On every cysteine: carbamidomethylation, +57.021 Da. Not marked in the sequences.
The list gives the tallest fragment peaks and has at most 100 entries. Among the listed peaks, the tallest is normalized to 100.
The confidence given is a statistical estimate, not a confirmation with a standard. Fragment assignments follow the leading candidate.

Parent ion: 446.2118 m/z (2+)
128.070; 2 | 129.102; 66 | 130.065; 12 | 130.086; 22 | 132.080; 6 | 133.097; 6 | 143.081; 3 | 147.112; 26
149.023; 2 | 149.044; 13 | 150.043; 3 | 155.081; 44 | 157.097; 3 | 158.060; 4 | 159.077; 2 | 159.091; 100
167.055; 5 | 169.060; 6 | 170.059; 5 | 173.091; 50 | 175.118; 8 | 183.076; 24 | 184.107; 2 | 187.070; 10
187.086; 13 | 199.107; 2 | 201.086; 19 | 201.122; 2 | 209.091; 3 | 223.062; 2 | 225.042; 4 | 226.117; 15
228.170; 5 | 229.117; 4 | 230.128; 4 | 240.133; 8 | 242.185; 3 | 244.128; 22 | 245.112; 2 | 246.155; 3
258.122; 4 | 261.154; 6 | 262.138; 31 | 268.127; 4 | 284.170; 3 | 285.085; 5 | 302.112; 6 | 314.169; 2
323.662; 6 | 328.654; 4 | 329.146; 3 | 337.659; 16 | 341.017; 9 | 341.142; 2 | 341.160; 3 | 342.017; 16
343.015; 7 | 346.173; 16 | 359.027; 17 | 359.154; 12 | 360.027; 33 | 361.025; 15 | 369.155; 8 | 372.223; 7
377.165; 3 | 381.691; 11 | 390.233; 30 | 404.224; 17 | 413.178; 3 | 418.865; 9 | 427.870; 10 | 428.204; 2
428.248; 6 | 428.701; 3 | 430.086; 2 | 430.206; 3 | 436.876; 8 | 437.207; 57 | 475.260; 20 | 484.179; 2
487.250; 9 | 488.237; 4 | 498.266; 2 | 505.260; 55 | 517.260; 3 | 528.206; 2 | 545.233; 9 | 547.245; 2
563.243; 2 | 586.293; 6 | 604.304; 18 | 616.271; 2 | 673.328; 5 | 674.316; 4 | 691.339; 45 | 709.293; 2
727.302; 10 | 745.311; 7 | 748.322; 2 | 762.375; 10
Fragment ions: 129.102 = y1-H2O; 130.086 = y1-NH3; 147.112 = y1; 159.091 = Imm-W; 173.091 = a2; 183.076 = b2-H2O; 201.086 = b2; 230.128 = internal AW-CO; 244.128 = y2-H2O; 245.112 = y2-NH3; 258.122 = internal AW; 262.138 = y2; 302.112 = internal WD; 337.659 = y5-NH3++; 346.173 = y5++; 359.154 = internal DKD; 369.155 = b3-H2O; 372.223 = y3-H2O; 381.691 = y6++; 390.233 = y3; 430.206 = internal WDK; 437.207 = precursor-H2O++; 484.179 = b4-H2O; 487.250 = y4-H2O; 488.237 = y4-NH3; 505.260 = y4; 545.233 = internal WDKD; 673.328 = y5-H2O; 674.316 = y5-NH3; 691.339 = y5; 727.302 = b6-H2O; 745.311 = b6; 762.375 = y6
Matches:
1. EAWDKDK [99%]
Chemical formula: C39H58N10O14
Mass error: -4.9 ppm
Intensity explained: 60%
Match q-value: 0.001
From protein: Nebulin (Neb, A0A571BF58)
Precursor neutral mass: 890.409 Da
Order not shown by the fragments: none

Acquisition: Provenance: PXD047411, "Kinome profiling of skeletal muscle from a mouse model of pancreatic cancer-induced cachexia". This one is from Mus musculus. The study examines how pancreatic cancer-induced cachexia changes the active kinome of skeletal muscle. Mice received orthotopic pancreatic cancer cells or a sham surgery. Quadriceps muscle was collected when tumour-bearing mice showed cachexia and was profiled by kinase inhibitor bead enrichment and LC-MS/MS. Proteolysis was carried out with trypsin. Acquisition details: instrument Q Exactive HF, fragmentation HCD.